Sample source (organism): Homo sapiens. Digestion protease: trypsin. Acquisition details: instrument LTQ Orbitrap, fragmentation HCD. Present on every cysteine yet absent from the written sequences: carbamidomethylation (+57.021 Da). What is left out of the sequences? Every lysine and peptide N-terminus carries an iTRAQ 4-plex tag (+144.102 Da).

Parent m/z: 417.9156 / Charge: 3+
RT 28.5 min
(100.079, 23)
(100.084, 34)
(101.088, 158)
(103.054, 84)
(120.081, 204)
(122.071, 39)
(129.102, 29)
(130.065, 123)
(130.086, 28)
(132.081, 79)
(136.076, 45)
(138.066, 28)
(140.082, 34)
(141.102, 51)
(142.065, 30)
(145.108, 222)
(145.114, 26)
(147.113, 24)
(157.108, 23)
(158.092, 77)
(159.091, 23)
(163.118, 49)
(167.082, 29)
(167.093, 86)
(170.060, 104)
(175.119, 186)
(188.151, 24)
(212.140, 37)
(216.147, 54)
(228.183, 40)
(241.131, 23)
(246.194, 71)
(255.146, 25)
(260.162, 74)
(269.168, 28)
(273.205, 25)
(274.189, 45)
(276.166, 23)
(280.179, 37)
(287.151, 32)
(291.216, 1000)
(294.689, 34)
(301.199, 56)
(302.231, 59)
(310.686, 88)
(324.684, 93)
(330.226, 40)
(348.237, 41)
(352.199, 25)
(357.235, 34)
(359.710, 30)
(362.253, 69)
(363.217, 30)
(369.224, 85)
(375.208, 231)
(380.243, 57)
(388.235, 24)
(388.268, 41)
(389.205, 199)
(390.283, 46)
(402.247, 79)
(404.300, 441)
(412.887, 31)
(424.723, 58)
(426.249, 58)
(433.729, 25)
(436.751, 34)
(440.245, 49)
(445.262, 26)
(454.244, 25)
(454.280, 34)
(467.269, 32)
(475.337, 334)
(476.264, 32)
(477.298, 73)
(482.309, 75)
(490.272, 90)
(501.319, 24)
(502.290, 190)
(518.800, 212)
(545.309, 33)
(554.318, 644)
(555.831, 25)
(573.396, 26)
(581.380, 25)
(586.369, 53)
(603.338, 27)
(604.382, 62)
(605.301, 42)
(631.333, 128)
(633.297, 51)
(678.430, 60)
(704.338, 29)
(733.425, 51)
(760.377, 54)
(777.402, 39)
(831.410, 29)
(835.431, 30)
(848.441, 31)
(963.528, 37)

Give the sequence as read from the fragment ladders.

At charge 3+, a precursor m/z of 417.9156 gives a neutral mass of 1250.725 Da.

y ladder, starting at 19.018 for water plus a proton, read from the C-terminus:
y1 291.216: +272.198 = K(+144.10)
y2 404.300: +113.084 = L/I
y3 475.337: +71.037 = A
y4 604.382: +129.045 = E
y5 733.425: +129.043 = E
Intact peptide (MH+) less the final y ion: 518.31 = a gap (residues unknown)

From the N-terminus, the b series, with one proton (1.007) as its origin:
b1 216.147: +215.140 = A with the terminal +144.10
b2 363.217: +147.070 = F
b? 777.402: +414.185 = a gap (residues unknown)
b? 848.441: +71.039 = A
Difference between MH+ less water and the last b ion: 385.28 = possibly K(+144.10) + L/I

From b 363.217, y 733.425 and the neutral mass: 156.10 = R

The peptide matched here is AFREEAIK; its mass is calculated as 1250.723 Da. Telling L from I takes more than these masses.

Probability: 0.99
Explained peaks: imm. F at 120.081, intact tag at 145.108, a_1 at 188.151, b_1 at 216.147, b_3^2 at 260.162, y_1-H2O at 273.205, y_1-NH3 at 274.189, y_1 at 291.216, b_4^2 at 324.684, b_2 at 363.217, b_5^2 at 389.205, y_2 at 404.300, b_6^2 at 424.723, y_6-NH3^2 at 436.751, y_6^2 at 445.262, y_3 at 475.337, b_3-NH3 at 502.290, y_7^2 at 518.800, y_4-H2O at 586.369, y_4 at 604.382, b_4-NH3 at 631.333, y_5 at 733.425, b_5-NH3 at 760.377, b_5 at 777.402, b_6-NH3 at 831.410, b_6 at 848.441